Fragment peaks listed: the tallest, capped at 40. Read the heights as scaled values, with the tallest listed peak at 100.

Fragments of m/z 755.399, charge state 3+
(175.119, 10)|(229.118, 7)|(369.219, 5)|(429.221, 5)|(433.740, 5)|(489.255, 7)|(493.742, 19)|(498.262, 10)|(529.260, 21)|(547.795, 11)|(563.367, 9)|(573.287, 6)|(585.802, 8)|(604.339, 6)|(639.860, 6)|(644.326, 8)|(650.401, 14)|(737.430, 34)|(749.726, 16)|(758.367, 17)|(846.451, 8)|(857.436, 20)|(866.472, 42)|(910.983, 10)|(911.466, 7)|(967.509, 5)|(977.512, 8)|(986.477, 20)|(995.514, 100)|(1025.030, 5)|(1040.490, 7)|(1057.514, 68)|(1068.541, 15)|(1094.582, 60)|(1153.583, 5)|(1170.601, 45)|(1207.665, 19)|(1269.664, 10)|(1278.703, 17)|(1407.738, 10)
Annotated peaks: 175.119 y1, 563.367 y4, 650.401 y5, 737.430 y6, 369.219 y6(2+), 866.472 y7, 433.740 y7(2+), 995.514 y8, 498.262 y8(2+), 1094.582 y9, 547.795 y9(2+), 1207.665 y10, 604.339 y10(2+), 1278.703 y11, 639.860 y11(2+), 1407.738 y12, 846.451 y15(2+), 967.509 y17(2+), 1025.030 y18(2+), 1068.541 y19(2+), 573.287 b5, 644.326 b6, 758.367 b7, 857.436 b8, 429.221 b8(2+), 986.477 b9, 493.742 b9(2+), 1057.514 b10, 529.260 b10(2+), 1170.601 b11, 585.802 b11(2+), 1269.664 b12, 977.512 y8-18, 489.255 y8-18(2+), 1040.490 b10-17, 1153.583 b11-17, 749.726 precursor-17(3+), 229.118 DL internal
First choice: KSDLEANVEALVEESSFLKR
Est. probability: 99%
Other possibilities: nothing close
Formula: C98H162N26O35
Theoretical neutral mass: 2263.1696 Da
Matched intensity: 98%
Order not shown by the fragments: L4-E5, F17-K19

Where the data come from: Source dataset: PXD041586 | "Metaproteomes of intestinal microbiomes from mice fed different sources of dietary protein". Conditions of this sample: strain: C57BL/6J; material: feces; treatment: 20% casein protein diet. enzyme=trypsin. How were the spectra acquired? On Q Exactive HF, using HCD.